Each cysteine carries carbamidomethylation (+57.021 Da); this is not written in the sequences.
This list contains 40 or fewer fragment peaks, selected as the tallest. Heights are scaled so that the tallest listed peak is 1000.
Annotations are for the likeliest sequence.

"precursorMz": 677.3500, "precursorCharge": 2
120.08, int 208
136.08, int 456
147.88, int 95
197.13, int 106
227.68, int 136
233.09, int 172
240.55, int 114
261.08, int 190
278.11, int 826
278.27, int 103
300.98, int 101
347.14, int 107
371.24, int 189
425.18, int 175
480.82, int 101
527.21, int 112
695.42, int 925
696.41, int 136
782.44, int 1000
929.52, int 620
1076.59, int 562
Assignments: y3 = 371.24, y6 = 695.42, y7 = 782.44, y8 = 929.52, y9 = 1076.59, b2 = 278.11, b3 = 425.18, b2-NH3 = 261.08, internal PV = 197.13, immonium F = 120.08, immonium Y = 136.08
Best candidate: YNFFSPLNPVR
Certainty: high, 99%
Modified residues: none
Chemical formula: C65H92N16O16
Monoisotopic mass: 1352.6877 Da
Backbone bonds with an ion: 5 of 10
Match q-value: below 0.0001
Stretches of unproven order: Y1-N2, P6-N8, P9-R11

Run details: Sampled organism(s): Homo sapiens. Biopsy ground in liquid nitrogen, TCA/acetone precipitation, urea solubilisation, reduction/alkylation, trypsin digestion; EASY-nLC 1200 nanoflow LC, Orbitrap Exploris 480, label-free. Proteins were digested with trypsin. Instrument = Orbitrap Exploris 480; fragmentation = HCD.